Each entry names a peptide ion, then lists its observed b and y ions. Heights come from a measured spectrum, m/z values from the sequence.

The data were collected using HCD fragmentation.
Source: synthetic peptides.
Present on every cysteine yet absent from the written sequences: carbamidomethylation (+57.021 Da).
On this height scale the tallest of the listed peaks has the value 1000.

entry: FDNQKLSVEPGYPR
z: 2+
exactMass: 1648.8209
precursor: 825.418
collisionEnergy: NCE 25
peak_list:
  589.309: 1000  # y5
  904.452: 934  # y8
  1017.536: 822  # y9
  817.420: 646  # y7
  746.383: 484  # b6
  694.370: 449  # y12++
  718.352: 425  # y6
  505.204: 297  # b4
  1061.526: 290  # b9
  272.172: 286  # y2
  1145.631: 271  # y10
  633.299: 186  # b5
  833.415: 144  # b7
  932.484: 109  # b8
  377.146: 108  # b3
  1378.664: 67  # b12
  573.319: 57  # y10++
  263.103: 55  # b2
  751.884: 51  # y13++
  637.349: 35  # y11++
  1273.690: 31  # y11
  492.257: 28  # y4
  435.235: 24  # y3
  175.119: 23  # y1

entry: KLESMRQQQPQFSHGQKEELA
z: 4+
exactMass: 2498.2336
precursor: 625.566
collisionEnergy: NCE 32
peak_list:
  753.359: 1000  # y19+++
  565.293: 796  # b9++
  203.139: 794  # y2
  791.053: 772  # y20+++
  766.375: 754  # b19+++
  637.648: 430  # b16+++
  637.654: 430  # y16+++
  677.848: 389  # b11++
  774.399: 331  # y7
  717.378: 298  # y6
  685.839: 297  # y12++
  456.233: 294  # y8++
  501.258: 291  # b12+++
  501.263: 291  # b8++
  710.345: 277  # y18+++
  242.186: 267  # b2
  723.360: 260  # b18+++
  680.346: 226  # b17+++
  751.383: 223  # b12++
  613.819: 195  # b10++
  794.899: 195  # b13++
  911.458: 172  # y8
  955.968: 169  # b16++
  955.977: 169  # y16++
  681.334: 144  # y17+++
  589.301: 144  # b5
  589.319: 144  # y5
  499.749: 119  # y9++
  891.939: 117  # b15++
  371.229: 109  # b3
  573.283: 102  # y10++
  575.955: 96  # b14+++
  437.234: 96  # b7++
  1021.497: 91  # y17++
  637.312: 88  # y11++
  594.962: 84  # b15+++
  804.069: 79  # b20+++
  998.490: 75  # y9
  1129.578: 68  # b9
  461.224: 49  # y4
  332.182: 48  # y3
  1145.559: 43  # y10
  452.235: 42  # b11+++
  457.561: 40  # y12+++
  425.211: 35  # y11+++
  863.428: 34  # b14++
  530.268: 32  # b13+++
  409.549: 27  # b10+++
  377.198: 24  # b9+++
  458.261: 15  # b4

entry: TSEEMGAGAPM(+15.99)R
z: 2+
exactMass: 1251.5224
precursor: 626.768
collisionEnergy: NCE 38
peak_list:
  675.324: 1000  # y7
  547.266: 571  # y5
  189.087: 562  # b2
  806.365: 494  # y8
  419.207: 414  # y3
  175.119: 370  # y1
  447.172: 291  # b4
  618.303: 276  # y6
  318.130: 245  # b3
  935.407: 181  # y9
  490.244: 130  # y4
  1064.450: 44  # y10

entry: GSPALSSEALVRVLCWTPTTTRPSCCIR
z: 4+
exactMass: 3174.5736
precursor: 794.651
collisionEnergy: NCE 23
peak_list:
  795.418: 1000  # b22+++
  917.456: 258  # y23+++
  955.151: 103  # y24+++
  888.445: 89  # y22+++
  978.830: 70  # y25+++
  859.435: 57  # y21+++
  816.420: 50  # y20+++
  313.151: 41  # b4
  914.475: 40  # b17++
  818.390: 35  # y13++
  1011.181: 35  # y26+++
  725.350: 34  # y12++
  175.119: 33  # y1
  674.827: 32  # y11++
  426.235: 27  # b5
  722.024: 26  # y17+++
  898.405: 23  # y14++
  755.047: 21  # y18+++
  513.267: 20  # b6
  770.911: 18  # b15++
  954.948: 15  # y15++
  1013.525: 14  # b19++
  792.741: 14  # y19+++
  145.061: 13  # b2

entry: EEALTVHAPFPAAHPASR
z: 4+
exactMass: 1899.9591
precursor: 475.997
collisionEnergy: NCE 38
peak_list:
  430.241: 1000  # y4
  403.717: 630  # y8++
  806.427: 415  # y8
  175.119: 375  # y1
  567.300: 180  # y5
  638.337: 167  # y6
  284.154: 147  # y5++
  420.220: 125  # y12+++
  709.374: 123  # y7
  1050.548: 123  # y10
  237.130: 119  # y7+++
  477.251: 98  # y9++
  561.296: 83  # y11++
  525.778: 77  # y10++
  215.624: 70  # y4++
  333.188: 66  # y3
  259.092: 55  # b2
  953.495: 45  # y9
  355.191: 43  # y7++
  319.672: 34  # y6++
  629.826: 28  # y12++
  486.925: 27  # y14+++
  262.151: 24  # y2
  1121.585: 22  # y11
  679.360: 17  # y13++

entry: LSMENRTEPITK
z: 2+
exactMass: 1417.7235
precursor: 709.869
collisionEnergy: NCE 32
peak_list:
  248.160: 1000  # y2
  961.441: 965  # b8
  1171.578: 509  # b10
  458.297: 473  # y4
  147.113: 419  # y1
  529.750: 205  # b9++
  653.327: 203  # y11++
  201.123: 158  # b2
  1272.625: 146  # b11
  1058.494: 134  # b9
  481.224: 129  # b8++
  609.811: 129  # y10++
  1218.615: 105  # y10
  1087.574: 102  # y9
  958.532: 102  # y8
  731.350: 84  # b6
  1305.647: 79  # y11
  832.398: 72  # b7
  479.769: 61  # y8++
  361.245: 53  # y3
  688.388: 50  # y6
  636.816: 43  # b11++
  844.489: 16  # y7
  461.206: 14  # b4
  544.291: 13  # y9++
  587.340: 11  # y5
  586.292: 10  # b10++

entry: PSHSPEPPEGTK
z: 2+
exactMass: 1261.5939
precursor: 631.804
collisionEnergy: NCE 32
peak_list:
  628.330: 1000  # y6
  854.425: 856  # y8
  941.457: 555  # y9
  539.762: 329  # y10++
  409.183: 269  # b4
  583.278: 131  # y11++
  305.182: 125  # y3
  635.278: 125  # b6
  322.151: 119  # b3
  147.113: 64  # y1
  1078.516: 48  # y10
  757.373: 36  # y7
  958.427: 34  # b9
  1165.548: 31  # y11
  248.160: 28  # y2
  185.092: 28  # b2
  471.232: 23  # y9++
  1015.448: 22  # b10
  366.669: 22  # b7++
  1116.496: 19  # b11
  732.331: 17  # b7
  508.228: 10  # b10++
  427.716: 10  # y8++
  434.225: 9  # y4
  558.751: 6  # b11++

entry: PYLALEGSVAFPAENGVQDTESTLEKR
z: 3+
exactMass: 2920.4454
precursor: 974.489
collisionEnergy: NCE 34
peak_list:
  261.123: 1000  # b2
  374.207: 696  # b3
  445.245: 566  # b4
  1206.596: 515  # y10
  963.511: 500  # y8
  303.214: 374  # y2
  175.119: 353  # y1
  1078.537: 337  # y9
  733.420: 305  # y6
  1773.861: 296  # y16
  887.434: 246  # y16++
  1362.686: 201  # y12
  558.329: 171  # b5
  862.463: 143  # y7
  687.371: 140  # b6
  1476.729: 136  # y13
  1305.664: 131  # y11
  1001.530: 126  # b10
  432.257: 116  # y3
  646.388: 102  # y5
  744.393: 98  # b7
  831.425: 86  # b8
  545.341: 76  # y4
  960.969: 70  # y17++
  930.493: 64  # b9
  1676.809: 60  # y15
  1605.771: 59  # y14
  1920.930: 41  # y17
  1148.599: 40  # b11
  482.259: 39  # y8++
  1991.967: 34  # y18
  803.389: 33  # y14++
  738.868: 31  # y13++
  1118.048: 24  # y21++

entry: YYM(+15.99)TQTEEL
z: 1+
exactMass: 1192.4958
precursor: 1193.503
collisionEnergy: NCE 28
peak_list:
  474.169: 1000  # b3
  703.276: 515  # b5
  575.217: 457  # b4
  804.323: 331  # b6
  933.366: 222  # b7
  1062.408: 215  # b8
  327.134: 208  # b2
  491.235: 131  # y4
  720.341: 121  # y6
  619.293: 121  # y5

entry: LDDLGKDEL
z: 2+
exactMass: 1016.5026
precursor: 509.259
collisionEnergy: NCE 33
peak_list:
  561.288: 1000  # y5
  344.145: 850  # b3
  229.118: 716  # b2
  904.426: 648  # y8
  789.399: 590  # y7
  674.372: 487  # y6
  132.102: 271  # y1
  504.266: 269  # y4
  886.415: 259  # b8
  757.373: 78  # b7
  376.171: 32  # y3
  457.229: 15  # b4
  642.346: 14  # b6

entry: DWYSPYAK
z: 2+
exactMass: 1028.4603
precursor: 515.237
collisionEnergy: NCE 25
peak_list:
  728.361: 1000  # y6
  302.114: 470  # b2
  565.298: 335  # y5
  478.266: 166  # y4
  465.177: 30  # b3
  218.150: 26  # y2
  457.724: 21  # y7++
  147.113: 19  # y1
  381.213: 15  # y3
  552.209: 11  # b4
  364.684: 7  # y6++
  914.441: 3  # y7
  883.362: 2  # b7
  812.325: 2  # b6

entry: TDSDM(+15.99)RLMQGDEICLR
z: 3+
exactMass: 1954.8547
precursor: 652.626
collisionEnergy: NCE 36
peak_list:
  217.082: 1000  # b2
  769.368: 811  # y12++
  690.360: 729  # y5
  870.397: 645  # y14++
  862.409: 614  # y7
  175.119: 555  # y1
  561.318: 497  # y4
  448.234: 406  # y3
  927.911: 271  # y15++
  805.387: 263  # y6
  990.467: 260  # y8
  826.881: 185  # y13++
  288.203: 173  # y2